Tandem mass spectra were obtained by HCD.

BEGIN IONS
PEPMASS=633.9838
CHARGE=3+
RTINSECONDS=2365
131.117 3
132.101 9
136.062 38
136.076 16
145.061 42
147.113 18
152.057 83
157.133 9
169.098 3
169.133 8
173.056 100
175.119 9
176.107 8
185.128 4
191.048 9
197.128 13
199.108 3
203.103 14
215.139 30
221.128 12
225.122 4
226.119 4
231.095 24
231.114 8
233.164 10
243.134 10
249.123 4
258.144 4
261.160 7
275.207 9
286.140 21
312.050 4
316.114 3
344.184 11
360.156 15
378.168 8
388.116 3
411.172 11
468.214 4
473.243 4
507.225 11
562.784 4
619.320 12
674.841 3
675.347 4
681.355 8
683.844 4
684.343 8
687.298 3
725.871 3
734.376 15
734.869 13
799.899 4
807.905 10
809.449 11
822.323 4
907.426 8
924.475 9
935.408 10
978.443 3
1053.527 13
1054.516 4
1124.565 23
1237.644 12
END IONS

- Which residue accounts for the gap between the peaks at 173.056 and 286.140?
  For a gap of 113.084, the match is leucine or isoleucine (L/I), with residue mass 113.084.

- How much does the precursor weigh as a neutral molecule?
  Computed: 1898.930 Da. Method: (m/z − 1.00728) × 3.

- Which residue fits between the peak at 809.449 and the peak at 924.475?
  gap=115.026; residue=aspartate (D); residue mass=115.027

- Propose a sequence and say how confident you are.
  (+43.01)-ELFTELAEDKENYKK - confident, 99%

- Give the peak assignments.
  136.076 is imm Y, 145.061 is a1, 147.113 is y1, 157.133 is int. LA-CO, 173.056 is b1, 185.128 is int. LA, 215.139 is int. EL-CO, 221.128 is int. FT-CO, 225.122 is int. EL-H2O, 231.114 is int. FT-H2O, 233.164 is int. LF-CO, 243.134 is int. EL, 249.123 is int. FT, 258.144 is a2, 261.160 is int. LF, 275.207 is y2, 286.140 is b2, 316.114 is int. AED, 344.184 is int. TEL, 360.156 is int. FTE-H2O, 378.168 is int. FTE, 562.784 is y9(2+), 619.320 is y10(2+), 674.841 is y11-H2O(2+), 675.347 is y11-H2O(2+) M+1, 681.355 is y5, 683.844 is y11(2+), 734.376 is y12(2+), 807.905 is y13(2+), 809.449 is y6, 924.475 is y7, 1053.527 is y8, 1124.565 is y9, 1237.644 is y10